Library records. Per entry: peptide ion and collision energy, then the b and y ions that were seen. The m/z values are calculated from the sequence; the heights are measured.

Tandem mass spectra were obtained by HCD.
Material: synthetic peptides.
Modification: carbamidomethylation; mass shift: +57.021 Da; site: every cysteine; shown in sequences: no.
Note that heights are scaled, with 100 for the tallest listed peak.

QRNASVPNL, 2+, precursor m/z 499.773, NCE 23
132.102/1 y1; 246.145/3 y2; 279.143/1 b5^2; 285.167/1 b2; 328.677/1 b6^2;
343.198/72 y3; 377.204/4 b7^2; 434.225/4 b8^2; 442.266/2 y4; 470.247/1 b4;
557.279/3 b5; 656.347/100 b6; 867.443/4 b8

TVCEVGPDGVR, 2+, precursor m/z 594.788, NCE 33
175.119/27 y1; 201.123/48 b2; 331.209/49 y3; 361.154/19 b3; 446.236/4 y4;
490.197/11 b4; 494.729/18 y9^2; 543.289/26 y5; 600.310/100 y6; 699.378/51 y7;
828.421/26 y8; 988.452/60 y9

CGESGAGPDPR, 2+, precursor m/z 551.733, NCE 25
175.119/1 y1; 218.059/11 b2; 272.172/100 y2; 347.102/21 b3; 387.199/1 y3;
434.134/9 b4; 484.251/6 y4; 491.155/4 b5; 541.273/21 y5; 562.193/14 b6;
612.310/8 y6; 619.214/4 b7; 669.331/17 y7; 756.363/25 y8; 831.294/45 b9;
885.406/8 y9; 942.428/4 y10

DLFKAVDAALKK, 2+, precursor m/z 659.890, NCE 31
147.113/37 y1; 229.118/56 b2; 275.208/44 y2; 376.187/19 b3; 388.292/14 y3;
430.729/2 b8^2; 459.329/6 y4; 472.300/41 y9^2; 504.282/7 b4; 530.366/39 y5;
545.835/72 y10^2; 575.319/24 b5; 602.377/26 y11^2; 645.393/25 y6; 674.387/14 b6;
744.461/40 y7; 789.414/19 b7; 815.499/100 y8; 860.451/7 b8; 931.488/16 b9;
943.594/41 y9; 1044.572/19 b10; 1090.662/15 y10; 1172.667/5 b11

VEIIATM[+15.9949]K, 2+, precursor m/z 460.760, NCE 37
147.113/9 y1; 229.118/100 b2; 290.162/1 y5^2; 294.148/30 y2; 342.202/6 b3;
395.196/31 y3; 455.286/1 b4; 466.233/36 y4; 579.317/21 y5; 692.401/11 y6;
821.444/3 y7

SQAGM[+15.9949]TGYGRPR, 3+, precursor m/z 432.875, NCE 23
175.119/1 y1; 216.098/20 b2; 243.151/1 y4^2; 272.172/1 y2; 287.135/3 b3;
324.682/1 y5^2; 344.156/1 b4; 353.193/1 y6^2; 403.717/1 y7^2; 477.235/1 y8^2;
485.294/1 y4; 491.192/1 b5; 505.745/21 y9^2; 541.264/100 y10^2; 605.293/1 y11^2

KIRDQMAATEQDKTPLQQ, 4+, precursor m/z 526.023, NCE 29
147.076/100 y1; 242.186/1 b2; 275.135/8 y2; 321.190/1 b5^2; 386.710/5 b6^2;
422.229/20 b7^2; 457.747/23 b8^2; 463.226/2 b12^3; 485.272/6 y4; 505.924/2 b13^3;
508.271/24 b9^2; 513.314/7 b4; 539.607/21 b14^3; 571.958/41 b15^3; 572.793/26 b10^2;
586.320/4 y5; 609.652/30 b16^3; 620.635/2 y16^3; 636.822/10 b11^2; 652.339/7 b17^3;
658.330/2 y17^3; 694.335/15 b12^2; 758.383/11 b13^2; 772.413/2 b6; 808.907/19 b14^2;
829.441/4 y7; 843.451/7 b7; 857.433/2 b15^2; 913.975/16 b16^2; 914.488/23 b8;
1015.535/2 b9; 1144.578/2 b10

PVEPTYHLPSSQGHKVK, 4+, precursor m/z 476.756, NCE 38
147.113/80 y1; 171.117/23 y4^3; 197.128/100 b2; 246.181/41 y2; 256.171/8 y4^2;
284.682/8 y5^2; 323.182/28 y9^3; 326.171/77 b3; 374.276/36 y3; 392.227/10 y7^2;
412.701/63 b7^2; 423.224/6 b4; 435.743/18 y8^2; 484.270/91 y9^2; 511.335/17 y4;
524.271/25 b5; 540.812/10 y10^2; 568.357/50 y5; 609.341/12 y11^2; 687.335/50 b6;
783.447/34 y7; 824.394/16 b7; 870.479/52 y8; 967.532/76 y9; 1080.616/16 y10

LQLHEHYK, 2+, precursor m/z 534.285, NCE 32
147.113/27 y1; 242.150/86 b2; 310.176/31 y2; 355.234/7 b3; 357.172/11 y5^2;
379.701/3 b6^2; 413.714/20 y6^2; 447.235/37 y3; 461.233/3 b7^2; 477.743/15 y7^2;
492.293/7 b4; 576.278/23 y4; 621.336/11 b5; 713.337/55 y5; 758.394/21 b6;
826.421/100 y6; 921.458/10 b7; 954.479/9 y7